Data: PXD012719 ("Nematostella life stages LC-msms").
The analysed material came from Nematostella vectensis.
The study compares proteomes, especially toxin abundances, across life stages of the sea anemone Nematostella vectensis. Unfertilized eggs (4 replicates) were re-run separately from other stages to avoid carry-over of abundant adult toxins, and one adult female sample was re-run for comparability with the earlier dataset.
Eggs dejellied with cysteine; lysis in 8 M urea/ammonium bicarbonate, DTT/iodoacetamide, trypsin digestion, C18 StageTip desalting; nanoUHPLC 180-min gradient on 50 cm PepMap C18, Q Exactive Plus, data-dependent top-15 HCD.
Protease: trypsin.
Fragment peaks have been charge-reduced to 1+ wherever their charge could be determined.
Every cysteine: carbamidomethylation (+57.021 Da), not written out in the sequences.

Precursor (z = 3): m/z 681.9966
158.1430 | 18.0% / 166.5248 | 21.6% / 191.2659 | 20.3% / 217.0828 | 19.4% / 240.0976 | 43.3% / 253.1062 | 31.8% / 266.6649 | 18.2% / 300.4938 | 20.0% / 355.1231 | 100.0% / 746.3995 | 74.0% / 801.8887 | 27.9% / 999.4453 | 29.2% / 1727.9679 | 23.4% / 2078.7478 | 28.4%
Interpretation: [Gln->pyro-Glu]-QQDAQEFFAHLLETIDR
Confidence in the match: 60%
Precursor neutral mass: 2042.968 Da
Fragment assignments:
158.1430 | 18.0% (n/a) / 166.5248 | 21.6% (n/a) / 191.2659 | 20.3% (n/a) / 217.0828 | 19.4% (n/a) / 240.0976 | 43.3% (b2) / 253.1062 | 31.8% (n/a) / 266.6649 | 18.2% (n/a) / 300.4938 | 20.0% (n/a) / 355.1231 | 100.0% (b3) / 746.3995 | 74.0% (y6) / 801.8887 | 27.9% (n/a) / 999.4453 | 29.2% (n/a) / 1727.9679 | 23.4% (n/a) / 2078.7478 | 28.4% (n/a)